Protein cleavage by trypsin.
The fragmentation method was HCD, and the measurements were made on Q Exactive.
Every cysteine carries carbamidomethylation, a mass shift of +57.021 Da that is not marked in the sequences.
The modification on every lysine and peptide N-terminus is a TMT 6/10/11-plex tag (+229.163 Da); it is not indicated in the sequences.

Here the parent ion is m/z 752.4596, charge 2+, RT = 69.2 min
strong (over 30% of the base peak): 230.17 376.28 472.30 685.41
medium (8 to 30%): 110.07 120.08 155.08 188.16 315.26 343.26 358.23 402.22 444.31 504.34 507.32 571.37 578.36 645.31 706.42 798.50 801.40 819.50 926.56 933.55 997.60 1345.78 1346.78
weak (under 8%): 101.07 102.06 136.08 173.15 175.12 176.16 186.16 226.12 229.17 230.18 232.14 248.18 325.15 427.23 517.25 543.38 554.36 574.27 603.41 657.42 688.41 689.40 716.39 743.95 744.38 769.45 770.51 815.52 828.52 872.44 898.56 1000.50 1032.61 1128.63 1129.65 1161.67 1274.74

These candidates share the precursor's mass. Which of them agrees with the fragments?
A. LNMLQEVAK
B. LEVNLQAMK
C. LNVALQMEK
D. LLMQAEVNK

Option B.

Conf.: 99%
Explained peaks:
imm(Q) 101.07
imm(E) 102.06
intact tag 230.17
a1 315.26
b1 343.26
y1 376.28
int NLQA 427.23
a2 444.31
b2 472.30
y2 507.32
a3 543.38
b3 571.37
y3 578.36
a4 657.42
b4 685.41
y4-H2O 688.41
y4-NH3 689.40
y4 706.42
parent-NH3++ 743.95
a5 770.51
b5 798.50
y5 819.50
a6 898.56
b6 926.56
y6 933.55
b7 997.60
y7 1032.61
b8 1128.63
y8 1161.67